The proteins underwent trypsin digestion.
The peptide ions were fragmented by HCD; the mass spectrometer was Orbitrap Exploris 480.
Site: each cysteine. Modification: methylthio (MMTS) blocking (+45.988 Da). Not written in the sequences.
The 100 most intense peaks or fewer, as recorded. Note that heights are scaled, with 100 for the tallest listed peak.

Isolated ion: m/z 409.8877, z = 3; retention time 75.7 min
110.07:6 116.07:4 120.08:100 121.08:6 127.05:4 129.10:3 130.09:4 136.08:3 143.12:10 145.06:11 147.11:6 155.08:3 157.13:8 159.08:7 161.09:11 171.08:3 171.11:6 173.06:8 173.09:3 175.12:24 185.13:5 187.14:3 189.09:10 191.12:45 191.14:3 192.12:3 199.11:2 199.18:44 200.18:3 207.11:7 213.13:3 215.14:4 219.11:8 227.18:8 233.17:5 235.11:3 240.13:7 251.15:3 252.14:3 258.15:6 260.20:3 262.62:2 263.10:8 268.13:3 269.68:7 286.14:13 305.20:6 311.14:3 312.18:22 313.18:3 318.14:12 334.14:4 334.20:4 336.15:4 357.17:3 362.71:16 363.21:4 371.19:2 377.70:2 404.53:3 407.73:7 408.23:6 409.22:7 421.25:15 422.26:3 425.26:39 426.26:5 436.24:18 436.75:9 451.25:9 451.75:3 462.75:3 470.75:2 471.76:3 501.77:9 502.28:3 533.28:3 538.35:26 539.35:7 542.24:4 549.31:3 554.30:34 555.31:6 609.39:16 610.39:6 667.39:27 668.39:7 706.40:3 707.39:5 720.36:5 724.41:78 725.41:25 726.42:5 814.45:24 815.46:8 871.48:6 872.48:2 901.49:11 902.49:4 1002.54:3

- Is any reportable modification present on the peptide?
  No modifications to list.

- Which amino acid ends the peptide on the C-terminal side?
  Arginine, i.e. R.

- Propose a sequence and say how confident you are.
  DGLALCALIHR
Confidence: very likely
Competing matches: none found

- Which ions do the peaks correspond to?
  110.07 -> Imm-H; 145.06 -> a2; 173.06 -> b2; 175.12 -> y1; 213.13 -> y3++; 258.15 -> a3; 268.13 -> b3-H2O; 269.68 -> y4++; 286.14 -> b3; 305.20 -> y5++; 312.18 -> y2; 357.17 -> b4; 371.19 -> y6-NH3++; 425.26 -> y3; 426.26 -> y3 isotope; 436.24 -> y7++; 471.76 -> y8++; 538.35 -> y4; 539.35 -> y4 isotope; 609.39 -> y5; 610.39 -> y5 isotope; 871.48 -> y7; 872.48 -> y7 isotope
Another precursor seems to contribute: LITSFLELHR, charge 3, m/z 410.24; its peaks: 227.18 -> b2; 554.30 -> y4; 667.39 -> y5; 814.45 -> y6; 901.49 -> y7; 1002.54 -> y8